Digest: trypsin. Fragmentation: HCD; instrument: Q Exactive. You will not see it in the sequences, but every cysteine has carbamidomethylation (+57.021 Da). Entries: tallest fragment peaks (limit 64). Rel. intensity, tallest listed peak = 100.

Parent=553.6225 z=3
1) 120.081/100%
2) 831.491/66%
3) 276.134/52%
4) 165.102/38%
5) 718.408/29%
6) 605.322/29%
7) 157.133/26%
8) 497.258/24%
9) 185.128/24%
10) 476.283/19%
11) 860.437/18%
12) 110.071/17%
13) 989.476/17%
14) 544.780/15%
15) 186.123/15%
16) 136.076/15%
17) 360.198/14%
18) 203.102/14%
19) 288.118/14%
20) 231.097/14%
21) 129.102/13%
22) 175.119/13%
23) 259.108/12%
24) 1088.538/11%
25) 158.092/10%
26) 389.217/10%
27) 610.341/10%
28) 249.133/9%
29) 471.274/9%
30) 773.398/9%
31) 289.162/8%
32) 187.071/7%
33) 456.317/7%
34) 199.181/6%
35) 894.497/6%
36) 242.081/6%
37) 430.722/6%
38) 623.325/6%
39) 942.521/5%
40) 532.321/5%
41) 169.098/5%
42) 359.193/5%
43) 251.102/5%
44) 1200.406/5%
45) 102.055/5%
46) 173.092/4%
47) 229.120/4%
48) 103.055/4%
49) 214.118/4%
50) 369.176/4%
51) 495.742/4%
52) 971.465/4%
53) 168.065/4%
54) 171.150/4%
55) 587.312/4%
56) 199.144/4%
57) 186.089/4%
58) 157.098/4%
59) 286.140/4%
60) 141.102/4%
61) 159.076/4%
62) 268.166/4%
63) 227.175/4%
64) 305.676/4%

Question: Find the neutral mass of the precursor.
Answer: 1657.846 Da; that is (m/z − 1.00728) times 3.

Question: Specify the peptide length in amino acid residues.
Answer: A total of 16 residues.

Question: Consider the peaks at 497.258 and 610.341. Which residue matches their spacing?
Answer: The gap comes to 113.083. The residue that fits is leucine or isoleucine (L/I), residue mass 113.084.

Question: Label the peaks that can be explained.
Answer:
- imm(E), 102.055
- imm(H), 110.071
- imm(Y), 136.076
- a_2, 157.133
- y_1-NH3, 158.092
- y_1, 175.119
- b_2, 185.128
- int(AGG), 186.089
- y_5 2+, 249.133
- b_3-H2O, 268.166
- int(EGV), 286.140
- int(TEG), 288.118
- y_3, 289.162
- y_6 2+, 305.676
- y_4, 360.198
- y_8 2+, 430.722
- y_5, 497.258
- y_10 2+, 544.780
- y_6, 610.341
- y_7, 773.398
- y_8, 860.437
- y_9-H2O, 971.465
- y_9, 989.476
- y_10, 1088.538

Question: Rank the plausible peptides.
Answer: IATEGVVESYIHAGGR
Est. probability: 99%

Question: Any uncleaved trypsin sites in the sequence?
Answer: None.

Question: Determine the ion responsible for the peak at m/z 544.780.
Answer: m/z 544.780, ion y_10 2+, the last 10 residues (VESYIHAGGR), charge 2+.

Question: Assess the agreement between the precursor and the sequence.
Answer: Using the theoretical m/z of 553.6214, one obtains an error of +2.0 ppm.